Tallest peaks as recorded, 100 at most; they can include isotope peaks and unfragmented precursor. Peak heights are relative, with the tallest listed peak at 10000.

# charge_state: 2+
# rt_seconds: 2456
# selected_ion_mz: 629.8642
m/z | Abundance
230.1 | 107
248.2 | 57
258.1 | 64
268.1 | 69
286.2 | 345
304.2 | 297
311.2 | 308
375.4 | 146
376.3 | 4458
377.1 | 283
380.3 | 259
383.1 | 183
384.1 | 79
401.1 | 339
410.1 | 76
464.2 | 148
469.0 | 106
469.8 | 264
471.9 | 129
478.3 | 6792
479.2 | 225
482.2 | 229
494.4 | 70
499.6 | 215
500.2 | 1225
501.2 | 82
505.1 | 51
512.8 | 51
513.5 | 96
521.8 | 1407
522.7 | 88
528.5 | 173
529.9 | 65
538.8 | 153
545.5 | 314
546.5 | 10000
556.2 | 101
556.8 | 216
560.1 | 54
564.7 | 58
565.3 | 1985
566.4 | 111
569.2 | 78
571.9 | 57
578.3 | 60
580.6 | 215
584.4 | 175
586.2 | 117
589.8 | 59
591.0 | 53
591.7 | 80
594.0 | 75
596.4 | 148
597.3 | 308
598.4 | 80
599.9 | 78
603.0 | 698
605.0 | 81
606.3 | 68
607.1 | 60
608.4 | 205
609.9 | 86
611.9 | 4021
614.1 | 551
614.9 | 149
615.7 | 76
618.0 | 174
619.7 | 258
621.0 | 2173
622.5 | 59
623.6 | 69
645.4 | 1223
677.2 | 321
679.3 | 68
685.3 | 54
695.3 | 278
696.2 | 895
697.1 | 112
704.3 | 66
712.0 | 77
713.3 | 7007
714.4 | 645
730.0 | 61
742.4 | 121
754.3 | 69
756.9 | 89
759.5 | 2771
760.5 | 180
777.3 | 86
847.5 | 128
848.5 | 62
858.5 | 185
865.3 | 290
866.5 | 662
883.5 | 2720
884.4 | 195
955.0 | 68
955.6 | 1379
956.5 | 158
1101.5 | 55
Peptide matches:
* [+42.0106]-SSSPVNVK[+42.0106]K[+229.1629] (99%)
Molecular formula: C52[13C]4H96N13[15N]O18
Monoisotopic mass: 1257.7132 Da
Matched intensity: 79%
Bond coverage: 8 of 8
Protein match: Heterogeneous nuclear ribonucleoprotein U (HNRNPU, Q00839)
Position in protein: 2-10
Neutral mass: 1257.714 Da
Order taken from the database: none
Assignments: y1 (376.3), y2 (546.5), y3 (645.4), y4 (759.5), y4²⁺ (380.3), y6 (955.6), y6²⁺ (478.3), y7²⁺ (521.8), y8²⁺ (565.3), b3 (304.2), b4 (401.1), b5 (500.2), b7 (713.3), b8 (883.5), b3-H2O (286.2), b5-H2O (482.2), b6-NH3 (597.3), b7-H2O (695.3), b7-NH3 (696.2), b8-H2O (865.3), b8-NH3 (866.5), parent-H2O²⁺ (621.0), y1 iso1 (377.1), b5 iso1 (501.2), b6-NH3 iso1 (598.4), b7-NH3 iso1 (697.1), b7 iso1 (714.4), y4 iso1 (760.5), b8 iso1 (884.4), y6 iso1 (956.5)

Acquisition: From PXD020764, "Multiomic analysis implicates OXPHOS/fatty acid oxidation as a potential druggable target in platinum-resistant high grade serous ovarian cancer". Source species: Homo sapiens. Recorded for this sample: material: cells; health: high grade serous ovarian cancer; extract: acetyl-lysine peptide enrichment (acetylome); multiplexed conditions: cell line pairs (platinum-sensitive and resistant), carboplatin 8 h, 24 h or vehicle, plus bridge channel. Peptides were produced with trypsin as the protease. Setup: Orbitrap Fusion, CID. Fragment masses are of low resolution, good to about 0.5 m/z.